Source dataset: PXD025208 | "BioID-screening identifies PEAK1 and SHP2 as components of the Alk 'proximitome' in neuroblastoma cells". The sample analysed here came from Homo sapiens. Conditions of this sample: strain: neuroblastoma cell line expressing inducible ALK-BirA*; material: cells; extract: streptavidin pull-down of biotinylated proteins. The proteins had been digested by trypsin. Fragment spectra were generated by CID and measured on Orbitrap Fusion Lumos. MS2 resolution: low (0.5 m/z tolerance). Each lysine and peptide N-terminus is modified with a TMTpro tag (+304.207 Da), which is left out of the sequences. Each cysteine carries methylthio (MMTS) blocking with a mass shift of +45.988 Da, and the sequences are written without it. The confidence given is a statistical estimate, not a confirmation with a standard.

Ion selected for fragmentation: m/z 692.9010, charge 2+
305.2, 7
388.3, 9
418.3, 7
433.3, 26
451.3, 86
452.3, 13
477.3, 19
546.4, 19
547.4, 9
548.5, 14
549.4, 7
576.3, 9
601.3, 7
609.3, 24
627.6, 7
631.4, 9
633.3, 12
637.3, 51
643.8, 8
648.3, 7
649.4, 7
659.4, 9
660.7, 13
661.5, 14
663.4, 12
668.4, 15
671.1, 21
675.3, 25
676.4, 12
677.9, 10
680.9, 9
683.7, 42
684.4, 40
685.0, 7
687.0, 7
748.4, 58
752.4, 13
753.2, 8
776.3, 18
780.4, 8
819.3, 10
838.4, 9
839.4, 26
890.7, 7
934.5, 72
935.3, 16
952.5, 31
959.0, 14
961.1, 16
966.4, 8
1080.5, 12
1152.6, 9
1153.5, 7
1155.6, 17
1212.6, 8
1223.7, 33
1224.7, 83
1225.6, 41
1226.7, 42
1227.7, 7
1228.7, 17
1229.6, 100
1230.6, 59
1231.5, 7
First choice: QLSDADK
Reliability: secure
Could also be: n/a
Modified residues: only the fixed ones
Calculated monoisotopic mass: 1383.7855 Da
Matched intensity: 36%
Cleavages seen: 6 of 6
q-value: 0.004
Protein: Rho guanine nucleotide exchange factor TIAM1 (TIAM1, Q13009)
Protein positions: 1034-1040
Neutral mass: 1383.787 Da
Residues whose order the peaks leave open: none
Ion assignments: 451.3 [y1], 637.3 [y3], 752.4 [y4], 839.4 [y5], 952.5 [y6], 433.3 [b1], 546.4 [b2], 633.3 [b3], 748.4 [b4], 819.3 [b5], 934.5 [b6], 683.7 [parent-H2O^2], 452.3 [y1 M+1], 547.4 [b2 M+1], 753.2 [y4 M+1], 935.3 [b6 M+1]